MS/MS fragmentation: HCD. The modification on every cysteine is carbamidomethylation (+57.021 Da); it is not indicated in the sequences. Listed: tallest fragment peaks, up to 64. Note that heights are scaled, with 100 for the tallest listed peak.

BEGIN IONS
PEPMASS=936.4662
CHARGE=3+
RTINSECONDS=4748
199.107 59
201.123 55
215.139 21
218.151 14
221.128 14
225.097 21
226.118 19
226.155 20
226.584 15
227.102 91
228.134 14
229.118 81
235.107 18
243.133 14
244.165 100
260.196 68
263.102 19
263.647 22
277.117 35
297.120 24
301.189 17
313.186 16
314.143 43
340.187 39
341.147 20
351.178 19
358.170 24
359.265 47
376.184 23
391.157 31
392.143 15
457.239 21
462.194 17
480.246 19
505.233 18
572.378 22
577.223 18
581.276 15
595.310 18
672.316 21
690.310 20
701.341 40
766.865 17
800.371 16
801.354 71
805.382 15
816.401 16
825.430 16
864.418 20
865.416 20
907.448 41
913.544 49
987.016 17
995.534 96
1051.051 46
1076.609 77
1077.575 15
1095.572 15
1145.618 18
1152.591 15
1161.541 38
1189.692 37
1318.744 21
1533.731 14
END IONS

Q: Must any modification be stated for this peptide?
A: No, nothing to report.

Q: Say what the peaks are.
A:
m/z 199.107: int(PT)
m/z 201.123: a2
m/z 215.139: int(EI-CO)
m/z 226.118: int(QP)
m/z 228.134: int(QV)
m/z 229.118: b2
m/z 235.107: int(DF-CO)
m/z 243.133: int(EI)
m/z 260.196: y2
m/z 263.102: int(DF)
m/z 277.117: int(FE)
m/z 313.186: int(VNV)
m/z 314.143: int(NAQ)
m/z 359.265: y3
m/z 376.184: b3
m/z 392.143: int(DFE)
m/z 505.233: b4
m/z 572.378: y5
m/z 672.316: int(PTESEK)
m/z 690.310: b6
m/z 913.544: y8
m/z 987.016: y17-NH3++
m/z 995.534: y17++
m/z 1051.051: y18-NH3++
m/z 1076.609: y9
m/z 1189.692: y10
m/z 1318.744: y11

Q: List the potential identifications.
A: LDFENAQPTESEKEIYNQVNVVLK (prob. 0.90)